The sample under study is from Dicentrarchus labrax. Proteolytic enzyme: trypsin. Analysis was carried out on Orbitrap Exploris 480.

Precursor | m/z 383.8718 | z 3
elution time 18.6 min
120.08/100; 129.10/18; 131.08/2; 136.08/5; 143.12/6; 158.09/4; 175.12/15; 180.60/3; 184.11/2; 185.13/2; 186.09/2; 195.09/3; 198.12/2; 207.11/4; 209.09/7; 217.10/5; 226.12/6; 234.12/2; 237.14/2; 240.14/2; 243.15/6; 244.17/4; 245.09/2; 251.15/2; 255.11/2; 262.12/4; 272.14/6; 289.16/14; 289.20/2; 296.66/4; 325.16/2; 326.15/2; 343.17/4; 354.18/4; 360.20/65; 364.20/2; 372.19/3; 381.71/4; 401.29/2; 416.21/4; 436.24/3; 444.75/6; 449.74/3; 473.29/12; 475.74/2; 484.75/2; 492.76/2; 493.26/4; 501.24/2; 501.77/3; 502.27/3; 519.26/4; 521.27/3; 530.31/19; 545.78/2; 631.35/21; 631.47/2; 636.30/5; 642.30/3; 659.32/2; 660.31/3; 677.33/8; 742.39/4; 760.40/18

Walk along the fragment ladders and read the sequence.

The 3+ precursor at m/z 383.8718 corresponds to a neutral mass of 1148.594 Da.

With water plus a proton (19.018) as the starting point, the y ladder from the C-terminus reads:
y1 175.12: +156.10 = R
y2 289.16: +114.04 = N
y3 360.20: +71.04 = A
y4 473.29: +113.09 = L/I
y5 530.31: +57.02 = G
y6 631.35: +101.04 = T
y7 760.40: +129.05 = E
Delta mass, final y ion to intact peptide (MH+): 389.20 = a gap, left open

b ions: N-terminus first, starting mass one proton (1.007):
b2 262.12: +261.11 = a gap that may be F + N (this step gives no order)
b4 519.26: +257.14 = a gap that may be E + K, or R + T (this step gives no order)
b6 677.33: +158.07 = a gap that may be A + S, or G + T (this step gives no order)

b 262.12 plus y 760.40 differs from the neutral mass plus two protons by 128.09 = K

These steps get as far as {261.11}KETGLANR, leaving the gaps open. Any L could be I.

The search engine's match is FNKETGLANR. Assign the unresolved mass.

FN accounts for the 261.11 gap (calc. 261.111).
Total: 1148.594 Da calculated, 1148.594 Da from the precursor.

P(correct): 0.99
Ions assigned: 120.08 = immonium F | 158.09 = y1-NH3 | 175.12 = y1 | 180.60 = y3++ | 185.13 = internal LA | 186.09 = internal AN | 234.12 = a2 | 237.14 = y4++ | 243.15 = internal NK | 245.09 = b2-NH3 | 262.12 = b2 | 272.14 = y2-NH3 | 289.16 = y2 | 343.17 = y3-NH3 | 360.20 = y3 | 372.19 = y7-NH3++ | 416.21 = internal KETG | 444.75 = y8++ | 473.29 = y4 | 492.76 = y9-H2O++ | 493.26 = y9-NH3++ | 501.24 = b4-H2O | 501.77 = y9++ | 502.27 = y9++ isotope | 519.26 = b4 | 530.31 = y5 | 631.35 = y6 | 659.32 = b6-H2O | 677.33 = b6 | 742.39 = y7-H2O | 760.40 = y7